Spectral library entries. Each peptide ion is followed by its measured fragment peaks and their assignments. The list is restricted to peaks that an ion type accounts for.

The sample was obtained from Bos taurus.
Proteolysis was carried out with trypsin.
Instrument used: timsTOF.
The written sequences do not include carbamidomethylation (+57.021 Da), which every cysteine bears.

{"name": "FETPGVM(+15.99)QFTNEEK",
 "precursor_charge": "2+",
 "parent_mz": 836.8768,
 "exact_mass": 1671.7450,
 "mz_values": [249.125, 378.163, 405.199, 457.197, 475.212, 631.308, 767.348, 778.337, 827.858, 878.406, 906.391, 1042.455, 1198.527, 1231.592, 1295.585, 1378.608, 1396.637],
 "intensity_values": [0.04, 0.06, 0.02, 0.03, 0.03, 0.05, 0.06, 0.03, 0.03, 0.04, 0.03, 0.12, 0.02, 0.03, 1.00, 0.07, 0.50],
 "assignment": ["a2", "b3", "y3", "b4-18", "b4", "b6", "y6", "b7", "p-18^2", "y7-17", "b8", "y8", "y10", "y11-64", "y11", "y12-18", "y12"]}
Reliability: almost certain